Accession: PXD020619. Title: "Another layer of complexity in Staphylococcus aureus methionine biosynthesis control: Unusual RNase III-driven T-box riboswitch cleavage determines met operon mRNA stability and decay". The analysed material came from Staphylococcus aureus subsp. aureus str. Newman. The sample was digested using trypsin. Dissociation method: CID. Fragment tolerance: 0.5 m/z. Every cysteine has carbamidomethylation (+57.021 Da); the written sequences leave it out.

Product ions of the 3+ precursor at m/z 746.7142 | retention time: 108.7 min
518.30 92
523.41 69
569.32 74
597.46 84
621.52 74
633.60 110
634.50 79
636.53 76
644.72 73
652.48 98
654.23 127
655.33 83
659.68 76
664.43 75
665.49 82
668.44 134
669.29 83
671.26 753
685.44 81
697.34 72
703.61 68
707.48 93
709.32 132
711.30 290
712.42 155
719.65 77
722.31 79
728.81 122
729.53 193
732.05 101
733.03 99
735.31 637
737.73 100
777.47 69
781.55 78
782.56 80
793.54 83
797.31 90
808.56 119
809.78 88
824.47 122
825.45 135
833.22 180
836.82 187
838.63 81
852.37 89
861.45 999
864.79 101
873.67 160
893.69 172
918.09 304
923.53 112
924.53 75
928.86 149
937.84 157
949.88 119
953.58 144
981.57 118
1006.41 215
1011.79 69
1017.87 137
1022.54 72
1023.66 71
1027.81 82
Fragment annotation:
523.41: y4
636.53: y5
707.48: y6
808.56: y7
873.67: y15²⁺
671.26: y17³⁺
1027.81: b18²⁺
Proposed peptides:
- LNHQQDFIDATFTALK[Label:13C(6)15N(2)]SDR[Label:13C(6)15N(4)] [0.99]
Modifications: a heavy SILAC label on K16 and a heavy SILAC label on R19 | Elemental formula: C85[13C]12H150N22[15N]6O32 | Precursor mass error: +0.5 ppm | Explained intensity: 15% | Bond coverage: 7 of 18 | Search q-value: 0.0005 | Protein: Uncharacterized protein (NWMN_0647, A0A0H3K6N5) | Location: 61-79 | Taxon: Staphylococcus aureus | Observed mass: 2237.121 Da | Order taken from the database: L1-N2, H3-Q4, Q5-F12, K16-D18